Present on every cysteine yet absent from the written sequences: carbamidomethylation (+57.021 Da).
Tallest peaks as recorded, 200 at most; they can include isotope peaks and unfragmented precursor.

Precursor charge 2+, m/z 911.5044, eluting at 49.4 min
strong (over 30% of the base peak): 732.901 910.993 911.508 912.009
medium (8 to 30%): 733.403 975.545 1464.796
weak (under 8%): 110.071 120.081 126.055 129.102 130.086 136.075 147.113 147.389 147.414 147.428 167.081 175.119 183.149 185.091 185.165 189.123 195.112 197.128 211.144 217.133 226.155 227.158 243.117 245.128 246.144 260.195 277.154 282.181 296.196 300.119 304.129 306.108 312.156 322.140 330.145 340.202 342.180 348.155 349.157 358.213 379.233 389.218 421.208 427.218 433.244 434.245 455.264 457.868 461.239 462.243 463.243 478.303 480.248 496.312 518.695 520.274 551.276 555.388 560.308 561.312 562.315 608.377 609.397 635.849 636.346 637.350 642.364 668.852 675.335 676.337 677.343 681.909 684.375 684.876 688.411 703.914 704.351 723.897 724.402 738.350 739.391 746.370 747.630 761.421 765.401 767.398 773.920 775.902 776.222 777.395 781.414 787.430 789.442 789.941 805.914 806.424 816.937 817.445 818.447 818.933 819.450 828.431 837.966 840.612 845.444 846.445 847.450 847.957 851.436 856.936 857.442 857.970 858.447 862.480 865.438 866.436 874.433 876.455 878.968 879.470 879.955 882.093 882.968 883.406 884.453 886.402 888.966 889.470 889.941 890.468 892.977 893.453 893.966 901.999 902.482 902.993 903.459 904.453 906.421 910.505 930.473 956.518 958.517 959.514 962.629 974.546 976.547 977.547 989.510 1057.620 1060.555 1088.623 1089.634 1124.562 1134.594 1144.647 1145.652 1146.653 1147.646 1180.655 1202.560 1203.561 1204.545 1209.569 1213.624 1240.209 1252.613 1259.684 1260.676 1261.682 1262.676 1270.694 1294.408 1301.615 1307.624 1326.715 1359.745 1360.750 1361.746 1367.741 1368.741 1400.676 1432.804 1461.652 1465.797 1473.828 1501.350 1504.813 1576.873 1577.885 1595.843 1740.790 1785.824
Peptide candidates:
1. FPLPPPLAWDARGGSLK (confidence 99%)
Chemical formula: C87H132N22O21 | Calculated mass: 1820.9937 Da | Share of listed intensity explained: 54% | Bonds covered: 10 of 16 | Observed mass: 1820.994 Da
Fragment matches: [(911.508, "precursor^2"), (732.901, "y14^2"), (912.009, "precursor^2 13C"), (733.403, "y14^2 13C"), (1464.796, "y14"), (1367.741, "y13"), (684.375, "y13^2"), (129.102, "y1-H2O"), (245.128, "b2"), (789.442, "y15^2"), (688.411, "y7"), (358.213, "b3"), (1270.694, "y12"), (635.849, "y12^2"), (217.133, "a2"), (455.264, "b4"), (1577.885, "y15"), (147.113, "y1"), (1465.797, "y14 13C"), (1368.741, "y13 13C"), (1134.594, "b10"), (837.966, "y16^2"), (684.876, "y13^2 13C"), (636.346, "y12^2 13C"), (120.081, "immonium F"), (340.202, "b3-H2O"), (211.144, "int(PL)"), (789.941, "y15^2 13C"), (183.149, "int(PL-CO)"), (1060.555, "y10"), (989.510, "y9"), (260.195, "y2"), (723.897, "y14-H2O^2"), (379.233, "int(PPLA)"), (282.181, "int(PLA)"), (195.112, "int(PP)"), (130.086, "y1-NH3"), (724.402, "y14-H2O^2 13C")]

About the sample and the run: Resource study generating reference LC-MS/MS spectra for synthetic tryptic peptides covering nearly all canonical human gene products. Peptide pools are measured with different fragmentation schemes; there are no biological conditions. Fragmentation was carried out by HCD. The peptides are synthetic standards.